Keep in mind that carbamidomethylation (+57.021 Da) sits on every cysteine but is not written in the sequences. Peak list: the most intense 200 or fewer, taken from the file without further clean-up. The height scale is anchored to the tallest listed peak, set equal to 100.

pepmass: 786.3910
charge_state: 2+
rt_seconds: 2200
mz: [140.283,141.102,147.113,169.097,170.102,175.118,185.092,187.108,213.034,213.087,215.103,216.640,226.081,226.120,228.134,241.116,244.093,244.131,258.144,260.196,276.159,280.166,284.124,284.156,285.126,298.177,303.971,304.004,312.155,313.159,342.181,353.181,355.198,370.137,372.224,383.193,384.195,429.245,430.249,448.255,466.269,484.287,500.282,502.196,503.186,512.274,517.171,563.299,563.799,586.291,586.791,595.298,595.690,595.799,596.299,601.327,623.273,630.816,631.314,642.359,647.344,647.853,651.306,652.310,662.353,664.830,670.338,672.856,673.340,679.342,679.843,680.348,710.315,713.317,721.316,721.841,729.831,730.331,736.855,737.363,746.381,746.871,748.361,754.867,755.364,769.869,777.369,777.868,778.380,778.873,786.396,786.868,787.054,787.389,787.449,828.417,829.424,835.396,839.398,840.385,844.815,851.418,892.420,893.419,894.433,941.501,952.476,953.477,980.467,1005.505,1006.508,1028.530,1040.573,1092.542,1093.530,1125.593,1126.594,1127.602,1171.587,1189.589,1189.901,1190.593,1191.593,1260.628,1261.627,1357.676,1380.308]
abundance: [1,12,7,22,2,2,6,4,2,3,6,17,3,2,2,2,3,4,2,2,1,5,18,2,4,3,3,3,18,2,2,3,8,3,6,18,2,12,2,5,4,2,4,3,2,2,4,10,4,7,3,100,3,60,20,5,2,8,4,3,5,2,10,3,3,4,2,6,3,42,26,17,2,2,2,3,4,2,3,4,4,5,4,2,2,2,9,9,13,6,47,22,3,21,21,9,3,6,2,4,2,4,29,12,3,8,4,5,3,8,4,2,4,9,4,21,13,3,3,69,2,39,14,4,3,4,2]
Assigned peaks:
141.10 → internal PA-CO
147.11 → y1
169.10 → internal PA
170.10 → internal PA 13C
185.09 → internal PS
187.11 → a2
213.09 → internal DP
215.10 → b2
226.12 → internal PQ
258.14 → y2-NH3
280.17 → internal PSL-H2O
284.12 → internal DPA
284.16 → a3
285.13 → internal DPA 13C
298.18 → internal PSL
312.16 → b3
313.16 → b3 13C
353.18 → internal PAPS
355.20 → y3-NH3
372.22 → y3
383.19 → b4
384.20 → b4 13C
429.25 → y4
430.25 → y4 13C
466.27 → internal PAPSL
500.28 → y5
563.30 → y12-CH4SO++
563.80 → y12-CH4SO++ 13C
586.29 → y12-H2O++
586.79 → y12-H2O++ 13C
595.30 → y12++
595.80 → y12++ 13C
596.30 → y12++ 13C2
601.33 → y6
630.82 → y13++
631.31 → y13++ 13C
647.34 → y14-CH4SO++
662.35 → b7-H2O
670.34 → y14-H2O++
679.34 → y14++
679.84 → y14++ 13C
680.35 → y14++ 13C2
736.86 → y15++
737.36 → y15++ 13C
748.36 → y7
828.42 → y9-CH4SO
829.42 → y9-CH4SO 13C
835.40 → y8
892.42 → y9
893.42 → y9 13C
941.50 → y10-CH4SO
1005.51 → y10
1006.51 → y10 13C
1028.53 → y11-CH4SO
1092.54 → y11
1125.59 → y12-CH4SO
1126.59 → y12-CH4SO 13C
1127.60 → y12-CH4SO 13C2
1171.59 → y12-H2O
1189.59 → y12
1190.59 → y12 13C
1191.59 → y12 13C2
1260.63 → y13
1261.63 → y13 13C
1357.68 → y14
Sequences that fit:
1. VDPAPSLGSM(ox)TAGPQK - 0.99
Molecular formula: C66H110N18O24S
Theoretical neutral mass: 1570.7661 Da
Error: +0.9 ppm
Intensity explained: 71%
Cleavages seen: 14 of 15
Observed mass: 1570.767 Da

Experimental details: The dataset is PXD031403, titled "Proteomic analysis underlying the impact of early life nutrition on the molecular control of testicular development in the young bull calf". The sample was obtained from Bos taurus. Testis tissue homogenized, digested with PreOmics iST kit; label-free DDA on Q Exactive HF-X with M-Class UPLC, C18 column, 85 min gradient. The sample: material: testes parenchyma. Enzyme used for proteolysis: trypsin. The data were collected using HCD fragmentation.